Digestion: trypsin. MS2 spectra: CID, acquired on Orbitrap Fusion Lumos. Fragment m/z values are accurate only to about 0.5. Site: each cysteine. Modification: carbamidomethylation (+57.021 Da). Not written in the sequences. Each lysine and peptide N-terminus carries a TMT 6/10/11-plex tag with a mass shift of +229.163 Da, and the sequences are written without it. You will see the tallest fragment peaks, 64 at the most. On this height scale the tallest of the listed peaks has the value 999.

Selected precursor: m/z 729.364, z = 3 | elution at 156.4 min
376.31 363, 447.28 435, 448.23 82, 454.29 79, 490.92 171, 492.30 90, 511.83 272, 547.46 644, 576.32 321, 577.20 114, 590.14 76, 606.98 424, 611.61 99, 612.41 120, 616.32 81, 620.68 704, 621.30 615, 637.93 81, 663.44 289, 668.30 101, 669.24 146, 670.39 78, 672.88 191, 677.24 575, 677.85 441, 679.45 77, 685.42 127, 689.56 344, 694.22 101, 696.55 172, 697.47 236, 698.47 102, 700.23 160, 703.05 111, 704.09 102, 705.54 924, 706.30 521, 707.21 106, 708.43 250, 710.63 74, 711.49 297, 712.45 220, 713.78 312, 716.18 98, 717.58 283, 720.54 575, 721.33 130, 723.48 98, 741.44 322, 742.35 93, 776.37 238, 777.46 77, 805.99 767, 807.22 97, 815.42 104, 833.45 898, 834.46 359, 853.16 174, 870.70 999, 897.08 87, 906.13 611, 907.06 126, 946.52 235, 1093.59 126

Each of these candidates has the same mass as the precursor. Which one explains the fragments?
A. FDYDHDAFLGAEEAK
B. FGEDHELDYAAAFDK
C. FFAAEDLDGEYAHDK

A, i.e. FDYDHDAFLGAEEAK. Match counts for b and y ions: 20 for A, 8 for B and 4 for C.

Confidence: 0.99
Fragment ions: 376.31 is y1+ | 447.28 is y2+ | 448.23 is y2+ iso1 | 454.29 is b5++ | 492.30 is b2+ | 511.83 is b6++ | 547.46 is y8++ or b7++ | 576.32 is y3+ | 577.20 is y3+ iso1 | 620.68 is b8++ | 668.30 is b9-H2O++ | 677.24 is b9++ | 705.54 is y4+ or b10++ | 723.48 is parent-H2O+++ | 741.44 is b11++ | 776.37 is y5+ | 777.46 is y5+ iso1 | 805.99 is b12++ | 815.42 is y6-H2O+ | 833.45 is y6+ | 834.46 is y6+ iso1 | 870.70 is b13++ | 897.08 is b14-H2O++ or y14-NH3++ | 906.13 is b14++ | 946.52 is y7+ | 1093.59 is y8+